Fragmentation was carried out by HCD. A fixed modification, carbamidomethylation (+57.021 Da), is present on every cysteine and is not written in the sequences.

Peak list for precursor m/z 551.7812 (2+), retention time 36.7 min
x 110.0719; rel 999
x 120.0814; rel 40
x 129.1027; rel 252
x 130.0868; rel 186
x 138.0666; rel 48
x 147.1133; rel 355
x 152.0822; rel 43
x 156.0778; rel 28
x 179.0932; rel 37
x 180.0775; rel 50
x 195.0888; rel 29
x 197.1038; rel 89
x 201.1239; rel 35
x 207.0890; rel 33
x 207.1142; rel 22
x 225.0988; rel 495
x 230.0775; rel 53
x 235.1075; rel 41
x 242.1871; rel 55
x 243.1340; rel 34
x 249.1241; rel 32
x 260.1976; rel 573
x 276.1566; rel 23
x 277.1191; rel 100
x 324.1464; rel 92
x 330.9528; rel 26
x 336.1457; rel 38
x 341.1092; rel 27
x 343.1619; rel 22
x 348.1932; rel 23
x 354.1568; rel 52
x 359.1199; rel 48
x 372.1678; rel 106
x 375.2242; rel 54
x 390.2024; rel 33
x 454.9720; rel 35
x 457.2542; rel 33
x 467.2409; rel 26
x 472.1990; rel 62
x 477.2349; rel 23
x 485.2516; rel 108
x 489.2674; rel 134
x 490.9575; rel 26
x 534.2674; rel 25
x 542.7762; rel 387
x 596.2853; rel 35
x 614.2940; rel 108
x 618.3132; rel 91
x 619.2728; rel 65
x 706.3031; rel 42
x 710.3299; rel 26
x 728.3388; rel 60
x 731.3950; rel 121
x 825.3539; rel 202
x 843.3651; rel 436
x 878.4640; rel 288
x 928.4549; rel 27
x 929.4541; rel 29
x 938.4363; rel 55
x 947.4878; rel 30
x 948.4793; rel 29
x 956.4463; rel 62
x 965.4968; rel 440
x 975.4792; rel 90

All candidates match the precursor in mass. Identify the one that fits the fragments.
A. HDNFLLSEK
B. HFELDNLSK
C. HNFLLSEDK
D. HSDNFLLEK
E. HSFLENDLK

It's E: HSFLENDLK.

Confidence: 99%
Fragment assignments: 110.0719 is H immonium, 120.0814 is F immonium, 129.1027 is y1-18, 130.0868 is y1-17, 147.1133 is y1, 197.1038 is a2, 207.0890 is b2-18, 207.1142 is internal-SF-28, 225.0988 is b2, 230.0775 is internal-ND, 235.1075 is internal-SF, 242.1871 is y2-18, 243.1340 is internal-LE, 260.1976 is y2, 341.1092 is internal-END-18, 343.1619 is internal-NDL, 348.1932 is internal-SFL, 354.1568 is b3-18, 359.1199 is internal-END, 372.1678 is b3, 375.2242 is y3, 390.2024 is internal-FLE, 457.2542 is a4, 467.2409 is b4-18, 477.2349 is internal-SFLE, 485.2516 is b4, 489.2674 is y4, 542.7762 is precursor-18^2, 596.2853 is b5-18, 614.2940 is b5, 618.3132 is y5, 710.3299 is b6-18, 728.3388 is b6, 731.3950 is y6, 825.3539 is b7-18, 843.3651 is b7, 878.4640 is y7, 928.4549 is a8, 929.4541 is a8+i, 938.4363 is b8-18, 947.4878 is y8-18, 956.4463 is b8, 965.4968 is y8